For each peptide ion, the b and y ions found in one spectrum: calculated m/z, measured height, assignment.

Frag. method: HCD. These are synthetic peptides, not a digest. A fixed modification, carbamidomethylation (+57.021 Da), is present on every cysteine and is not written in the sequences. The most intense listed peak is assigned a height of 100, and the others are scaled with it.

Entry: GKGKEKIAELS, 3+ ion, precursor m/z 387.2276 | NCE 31
106.050=100 = y1
186.124=39 = b2
219.134=8 = y2
314.692=3 = b6^2+
371.240=13 = b4
406.753=13 = b8^2+
471.274=52 = b9^2+
500.283=6 = b5
527.816=8 = b10^2+
628.378=9 = b6
741.462=11 = b7
812.499=6 = b8
941.541=10 = b9

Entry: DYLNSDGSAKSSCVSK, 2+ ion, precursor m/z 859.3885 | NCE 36
147.113=13 = y1
234.145=42 = y2
279.098=100 = b2
333.213=9 = y3
392.182=15 = b3
493.244=10 = y4
505.750=7 = y10^2+
506.225=4 = b4
563.264=6 = y11^2+
580.276=16 = y5
593.257=4 = b5
606.780=11 = y12^2+
663.801=13 = y13^2+
667.308=41 = y6
720.343=11 = y14^2+
795.403=21 = y7
801.875=1 = y15^2+
866.440=14 = y8
953.472=9 = y9
1010.494=34 = y10
1125.521=18 = y11
1212.552=22 = y12
1326.595=18 = y13
1439.679=2 = y14

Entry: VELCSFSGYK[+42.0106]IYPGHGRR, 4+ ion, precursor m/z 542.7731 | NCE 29
130.085=3 = y3^3+
175.119=8 = y1
229.118=24 = b2
340.191=26 = y6^2+
342.202=4 = b3
375.881=14 = y9^3+
388.242=2 = y3
421.723=40 = y7^2+
430.235=19 = y10^3+
449.242=3 = y11^3+
478.265=100 = y8^2+
502.233=3 = b4
563.317=91 = y9^2+
589.265=6 = b5
609.630=3 = y15^3+
644.849=23 = y10^2+
673.360=56 = y11^2+
679.375=9 = y6
716.876=63 = y12^2+
790.410=15 = y13^2+
833.926=35 = y14^2+
913.941=11 = y15^2+
970.483=7 = y16^2+

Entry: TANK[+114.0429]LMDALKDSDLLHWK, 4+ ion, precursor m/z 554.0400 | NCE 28
147.113=8 = y1
173.092=43 = b2
235.629=9 = y3^2+
287.135=6 = b3
292.171=8 = y4^2+
321.682=4 = b5^2+
333.192=25 = y2
348.713=24 = y5^2+
442.579=21 = y11^3+
449.743=9 = y7^2+
470.251=46 = y3
480.921=13 = y12^3+
507.256=12 = y8^2+
524.601=24 = y13^3+
529.273=22 = b4
562.296=18 = y14^3+
571.304=30 = y9^2+
583.335=25 = y4
627.656=8 = b16^3+
627.846=17 = y10^2+
642.357=31 = b5
643.008=28 = y15^3+
658.337=6 = b11^2+
663.364=31 = y11^2+
681.023=100 = y16^3+
689.682=5 = b17^3+
696.419=4 = y5
704.702=25 = y17^3+
720.878=98 = y12^2+
759.367=37 = b13^2+
786.398=71 = y13^2+
815.909=19 = b14^2+
842.940=37 = y14^2+
888.424=7 = b7
898.478=8 = y7
1013.505=14 = y8
1072.546=5 = b9

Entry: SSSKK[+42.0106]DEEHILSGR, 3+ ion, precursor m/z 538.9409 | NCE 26
175.071=14 = b2
319.172=12 = y3
341.703=35 = y6^2+
406.225=26 = y7^2+
432.257=85 = y4
470.746=18 = y8^2+
528.259=20 = y9^2+
535.741=100 = b9^2+
545.341=62 = y5
592.283=42 = b10^2+
613.312=58 = y10^2+
648.825=9 = b11^2+
675.331=13 = b6
677.360=24 = y11^2+
682.399=11 = y6
720.876=63 = y12^2+
804.373=13 = b7
933.416=17 = b8
1070.475=5 = b9

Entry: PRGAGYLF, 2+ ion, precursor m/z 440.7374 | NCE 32
166.086=58 = y1
254.161=5 = b2
279.170=8 = y2
301.656=2 = b6^2+
382.220=2 = b4
439.241=14 = b5
602.305=100 = b6
715.389=28 = b7

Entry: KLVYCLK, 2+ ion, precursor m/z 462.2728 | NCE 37
147.113=38 = y1
242.186=20 = b2
260.197=47 = y2
341.255=7 = b3
420.228=100 = y3
504.318=11 = b4
583.291=93 = y4
664.349=7 = b5
682.359=78 = y5
795.443=51 = y6

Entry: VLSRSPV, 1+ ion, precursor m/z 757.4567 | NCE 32
213.160=18 = b2
215.139=42 = y2
300.192=7 = b3
302.171=26 = y3
456.293=100 = b4
458.272=9 = y4
543.325=59 = b5
545.304=6 = y5
640.378=8 = b6
658.388=81 = y6

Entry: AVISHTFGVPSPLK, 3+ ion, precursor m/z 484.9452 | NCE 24
147.113=2 = y1
171.113=20 = b2
271.171=20 = y5^2+
357.250=7 = y3
407.216=1 = b8^2+
444.282=2 = y4
541.334=36 = y5
541.803=14 = y10^2+
585.319=16 = y11^2+
609.336=1 = b6
640.403=1 = y6
641.861=100 = y12^2+
691.396=6 = y13^2+
697.424=6 = y7
813.425=14 = b8
844.493=4 = y8
912.494=3 = b9
945.540=5 = y9

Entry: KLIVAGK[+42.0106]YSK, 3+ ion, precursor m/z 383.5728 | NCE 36
147.113=64 = y1
199.108=10 = y3^2+
234.145=100 = y2
242.186=25 = b2
284.160=3 = y4^2+
355.270=70 = b3
397.208=82 = y3
454.339=70 = b4
525.376=10 = b5
567.314=22 = y4
624.335=55 = y5
695.372=28 = y6

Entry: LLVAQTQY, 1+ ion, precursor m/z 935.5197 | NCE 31
227.175=100 = b2
310.140=31 = y2
326.244=77 = b3
397.281=43 = b4
411.187=42 = y3
525.340=21 = b5
539.246=12 = y4
610.283=8 = y5
626.387=17 = b6

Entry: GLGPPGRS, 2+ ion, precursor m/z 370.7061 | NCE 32
171.113=16 = b2
208.616=4 = y4^2+
228.134=5 = b3
257.143=15 = y5^2+
318.185=8 = b7^2+
319.172=5 = y3
416.225=100 = y4
513.278=19 = y5
570.299=73 = y6

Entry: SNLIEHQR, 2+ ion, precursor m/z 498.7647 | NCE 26
175.119=9 = y1
202.082=86 = b2
303.178=16 = y2
315.166=59 = b3
341.685=10 = y5^2+
398.227=42 = y6^2+
428.250=7 = b4
440.236=35 = y3
455.249=15 = y7^2+
557.293=2 = b5
569.279=100 = y4
682.363=85 = y5
694.352=5 = b6
795.447=32 = y6
822.410=2 = b7